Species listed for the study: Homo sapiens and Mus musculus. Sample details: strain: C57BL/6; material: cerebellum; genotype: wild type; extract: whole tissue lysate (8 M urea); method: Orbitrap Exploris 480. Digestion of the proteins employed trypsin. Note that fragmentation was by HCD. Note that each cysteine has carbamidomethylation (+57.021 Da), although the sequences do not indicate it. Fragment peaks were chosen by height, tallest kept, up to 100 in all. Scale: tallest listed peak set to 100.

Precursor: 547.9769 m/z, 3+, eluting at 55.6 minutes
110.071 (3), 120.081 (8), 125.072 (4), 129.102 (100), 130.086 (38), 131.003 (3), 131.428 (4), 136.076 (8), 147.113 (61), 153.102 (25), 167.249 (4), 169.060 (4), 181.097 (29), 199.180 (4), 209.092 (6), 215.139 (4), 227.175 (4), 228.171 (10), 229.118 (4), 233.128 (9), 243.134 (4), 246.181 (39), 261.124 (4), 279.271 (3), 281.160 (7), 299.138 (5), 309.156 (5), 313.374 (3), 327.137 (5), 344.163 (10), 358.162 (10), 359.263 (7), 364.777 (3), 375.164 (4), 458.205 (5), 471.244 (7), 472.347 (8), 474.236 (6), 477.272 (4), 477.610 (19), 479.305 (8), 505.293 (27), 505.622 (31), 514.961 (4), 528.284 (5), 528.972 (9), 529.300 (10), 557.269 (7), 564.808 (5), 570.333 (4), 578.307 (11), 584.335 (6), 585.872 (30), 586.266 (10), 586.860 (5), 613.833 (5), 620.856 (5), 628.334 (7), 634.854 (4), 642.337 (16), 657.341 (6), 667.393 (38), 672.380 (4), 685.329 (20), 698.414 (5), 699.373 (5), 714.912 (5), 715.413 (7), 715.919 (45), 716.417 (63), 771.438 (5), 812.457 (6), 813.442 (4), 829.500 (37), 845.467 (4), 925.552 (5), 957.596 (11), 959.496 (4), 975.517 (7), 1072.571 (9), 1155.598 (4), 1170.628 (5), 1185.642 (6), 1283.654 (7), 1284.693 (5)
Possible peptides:
1. GAT[Dehydrated]PYGGVKLEDLIVK (confidence 0.85)
Modified residues: dehydration on T3 | Elemental formula: C76H124N18O22 | Mass error: -3.0 ppm | Bonds covered: 13 of 15 | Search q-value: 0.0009 | Neutral mass: 1640.909 Da | Order not fixed by the main ion series: Y5-G7
Marked peaks: 147.113 y1, 246.181 y2, 359.263 y3, 472.347 y4, 716.417 y6, 829.500 y7, 957.596 y8, 479.305 y8^2+, 667.393 y12^2+, 715.919 y13^2+, 477.610 y13^3+, 505.293 y14^3+, 528.972 y15^3+, 309.156 b4, 586.266 b7, 685.329 b8, 528.284 b11^2+, 1283.654 b13, 642.337 b13^2+, 129.102 y1-18, 130.086 y1-17, 228.171 y2-18, 698.414 y6-18, 281.160 a4, 153.102 internal T[Dehydrated]P-28, 181.097 internal T[Dehydrated]P, 199.180 internal LI-28, 215.139 internal LE-28, 227.175 internal LI, 229.118 internal DL, 233.128 internal PY-28, 243.134 internal LE, 261.124 internal PY, 344.163 internal T[Dehydrated]PY, 358.162 internal LED, 375.164 internal PYGG, 471.244 internal LEDL, 474.236 internal PYGGV, 136.076 imm Y